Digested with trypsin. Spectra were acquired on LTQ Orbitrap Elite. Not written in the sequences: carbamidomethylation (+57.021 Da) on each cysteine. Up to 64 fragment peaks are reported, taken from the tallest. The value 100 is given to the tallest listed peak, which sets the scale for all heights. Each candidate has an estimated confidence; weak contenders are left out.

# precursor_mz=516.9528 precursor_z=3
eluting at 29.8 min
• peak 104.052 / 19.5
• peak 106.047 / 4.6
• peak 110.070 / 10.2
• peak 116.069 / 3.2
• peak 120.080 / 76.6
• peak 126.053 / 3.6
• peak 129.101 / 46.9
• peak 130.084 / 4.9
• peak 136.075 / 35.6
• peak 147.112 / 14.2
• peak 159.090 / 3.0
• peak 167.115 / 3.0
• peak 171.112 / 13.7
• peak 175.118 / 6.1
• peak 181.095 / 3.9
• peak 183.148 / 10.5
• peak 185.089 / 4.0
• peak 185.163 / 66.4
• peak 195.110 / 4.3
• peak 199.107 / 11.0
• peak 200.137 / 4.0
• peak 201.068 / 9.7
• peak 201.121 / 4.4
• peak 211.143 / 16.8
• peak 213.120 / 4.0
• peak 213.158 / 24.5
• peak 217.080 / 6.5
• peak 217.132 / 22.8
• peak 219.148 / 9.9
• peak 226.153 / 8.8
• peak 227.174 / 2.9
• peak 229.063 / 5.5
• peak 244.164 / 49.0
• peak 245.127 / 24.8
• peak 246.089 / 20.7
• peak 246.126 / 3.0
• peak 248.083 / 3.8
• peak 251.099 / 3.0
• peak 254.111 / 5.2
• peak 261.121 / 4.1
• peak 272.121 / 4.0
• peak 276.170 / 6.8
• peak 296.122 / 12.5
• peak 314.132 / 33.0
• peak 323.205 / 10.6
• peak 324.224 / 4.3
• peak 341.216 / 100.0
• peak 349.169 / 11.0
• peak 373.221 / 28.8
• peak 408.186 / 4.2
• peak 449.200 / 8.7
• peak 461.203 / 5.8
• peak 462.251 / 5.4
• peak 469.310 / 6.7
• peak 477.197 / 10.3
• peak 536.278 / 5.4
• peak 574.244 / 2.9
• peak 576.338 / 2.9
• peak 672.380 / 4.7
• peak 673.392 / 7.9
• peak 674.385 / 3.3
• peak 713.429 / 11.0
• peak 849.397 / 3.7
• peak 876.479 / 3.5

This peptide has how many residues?
13 residues in total.

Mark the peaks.
147.112 y1; 244.164 y2; 341.216 y3; 171.112 y3²⁺; 469.310 y4; 713.429 y6; 213.158 b2; 129.101 y1-H2O; 130.084 y1-NH3; 226.153 y2-H2O; 323.205 y3-H2O; 185.163 a2; 167.115 internal PP-CO; 181.095 internal PT-H2O; 195.110 internal PP; 199.107 internal PT; 217.080 internal TD; 217.132 internal FP-CO; 245.127 internal FP; 261.121 internal YP; 276.170 internal FK; 296.122 internal PTD-H2O; 314.132 internal PTD; 373.221 internal PFK; 461.203 internal FPTD; 477.197 internal PTDY; 574.244 internal PTDYP; 120.080 Imm-F; 136.075 Imm-Y

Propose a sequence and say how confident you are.
IVFPTDYPFKPPK
Confidence: firm

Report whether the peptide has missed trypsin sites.
Missed cleavages: none.